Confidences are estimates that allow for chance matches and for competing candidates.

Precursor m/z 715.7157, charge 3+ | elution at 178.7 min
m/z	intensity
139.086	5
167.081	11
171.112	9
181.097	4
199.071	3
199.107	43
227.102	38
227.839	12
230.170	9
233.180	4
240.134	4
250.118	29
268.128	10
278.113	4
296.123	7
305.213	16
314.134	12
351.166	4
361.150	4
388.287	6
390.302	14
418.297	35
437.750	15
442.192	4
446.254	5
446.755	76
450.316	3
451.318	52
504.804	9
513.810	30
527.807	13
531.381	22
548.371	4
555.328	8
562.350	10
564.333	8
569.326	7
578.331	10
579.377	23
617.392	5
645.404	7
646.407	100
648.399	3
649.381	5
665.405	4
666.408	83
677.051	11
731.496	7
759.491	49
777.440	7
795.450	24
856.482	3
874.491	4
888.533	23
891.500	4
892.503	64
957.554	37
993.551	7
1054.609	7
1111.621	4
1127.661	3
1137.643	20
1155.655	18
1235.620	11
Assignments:
451.318 y1
579.377 y2
666.408 y3
795.450 y4
892.503 y5
446.755 y5(2+)
993.551 y6
418.297 b1
531.381 b2
646.407 b3
759.491 b4
888.533 b5
562.350 y2-17
648.399 y3-18
649.381 y3-17
777.440 y4-18
874.491 y5-18
437.750 y5-18(2+)
957.554 b6-98
1054.609 b7-98
1155.655 b8-98
1235.620 b8-18
390.302 a1
731.496 a4
171.112 PT-28 internal
181.097 PT-18 internal
199.107 PT internal
227.102 PE internal
296.123 PES-18 internal
314.134 PES internal
442.192 PESQ internal
305.213 cleaved tag
Possible peptides:
  [TMTpro]-LIDLES[Phospho]PTPESQK[TMTpro]: 0.99
PTMs: a TMTpro tag on the N-terminus, phosphorylation on S6 and a TMTpro tag on K13
Calculated mass: 2144.1263 Da
Bond coverage: 11 of 12
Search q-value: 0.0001
Neutral mass: 2144.125 Da
Order taken from the database: S6-P7

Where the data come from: Organism of origin: Homo sapiens. Sample details: method: TMTpro 18-plex, Orbitrap HCD MS2. Digest: trypsin. MS/MS fragmentation: HCD.